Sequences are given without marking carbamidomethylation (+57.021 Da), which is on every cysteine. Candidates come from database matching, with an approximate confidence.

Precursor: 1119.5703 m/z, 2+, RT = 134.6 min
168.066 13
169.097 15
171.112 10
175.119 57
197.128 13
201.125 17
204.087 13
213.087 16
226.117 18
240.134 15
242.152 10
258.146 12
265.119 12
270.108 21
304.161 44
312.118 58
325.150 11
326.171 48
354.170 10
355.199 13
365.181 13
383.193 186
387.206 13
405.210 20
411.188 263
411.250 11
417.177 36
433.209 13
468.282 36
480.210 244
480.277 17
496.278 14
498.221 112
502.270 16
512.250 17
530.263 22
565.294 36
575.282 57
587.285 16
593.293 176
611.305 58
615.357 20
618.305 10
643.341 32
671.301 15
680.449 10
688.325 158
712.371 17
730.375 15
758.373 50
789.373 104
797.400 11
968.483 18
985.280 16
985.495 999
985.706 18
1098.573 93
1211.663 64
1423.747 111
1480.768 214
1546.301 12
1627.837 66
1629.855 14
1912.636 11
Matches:
* [Gln->pyro-Glu]-QEAVSLFGPDLIPVTPASEER | confident
Formula: C100H156N24O34 | Calculated mass: 2237.1216 Da | Error: +2.0 ppm | Backbone bonds with an ion: 14 of 20 | Protein: HSPB1-associated protein 1 (Hspbap1, Q8BK58) | Protein's organism: Mus musculus | Neutral mass: 2237.126 Da
Assigned peaks: 169.097: internal PA, 171.112: internal AV, 175.119: y1, 197.128: internal PV, 201.125: internal SL, 213.087: a2, 240.134: internal AVS-H2O, 258.146: internal AVS, 270.108: internal GPD, 304.161: y2, 312.118: b3, 326.171: internal PDL, 383.193: a4, 411.188: b4, 417.177: internal FGPD, 433.209: y3, 480.210: b5-H2O, 498.221: b5, 593.293: b6-H2O, 611.305: b6, 671.301: y6-NH3, 688.325: y6, 712.371: y13++, 730.375: a7, 758.373: b7, 789.373: y7, 985.495: y9, 1098.573: y10, 1211.663: y11, 1423.747: y13, 1480.768: y14, 1627.837: y15, 1629.855: b16-H2O

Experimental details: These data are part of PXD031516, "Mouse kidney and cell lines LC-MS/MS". The sample comes from Mus musculus. Experimental condition: genotype: wild type. Enzyme: trypsin. Which fragmentation method? HCD.